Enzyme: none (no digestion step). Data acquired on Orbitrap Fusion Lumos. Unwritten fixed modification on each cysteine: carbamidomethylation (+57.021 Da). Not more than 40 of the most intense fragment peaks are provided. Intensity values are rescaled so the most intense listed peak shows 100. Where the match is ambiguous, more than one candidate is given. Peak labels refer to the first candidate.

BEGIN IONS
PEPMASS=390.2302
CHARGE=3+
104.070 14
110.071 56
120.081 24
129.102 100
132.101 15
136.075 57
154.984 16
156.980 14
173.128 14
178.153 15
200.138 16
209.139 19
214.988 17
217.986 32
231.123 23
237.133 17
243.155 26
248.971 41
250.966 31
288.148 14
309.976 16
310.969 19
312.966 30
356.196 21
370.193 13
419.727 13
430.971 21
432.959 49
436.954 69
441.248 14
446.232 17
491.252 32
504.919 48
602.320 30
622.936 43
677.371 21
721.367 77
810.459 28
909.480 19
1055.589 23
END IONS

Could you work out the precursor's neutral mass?
1167.669 Da, the result of (m/z minus 1.00728) times 3.

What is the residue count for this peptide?
Peptide length = 9 residues.

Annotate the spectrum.
132.101: y1, 288.148: b2, 602.320: b4, 370.193: b5++, 419.727: b6++, 909.480: b7, 721.367: b5-H2O, 446.232: a3, 110.071: imm H

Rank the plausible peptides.
RMWKHVAKI
Chance of being right: 99%

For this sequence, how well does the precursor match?
Calc. m/z 390.2306, error -1.0 ppm.

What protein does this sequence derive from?
Tubulinyl-Tyr carboxypeptidase 1 (VASH1, Q7L8A9, Homo sapiens), residues 76 to 84.

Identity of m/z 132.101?
Assignment for m/z 132.101: y1, i.e. the last residue (I), charge 1+.

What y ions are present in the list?
y1.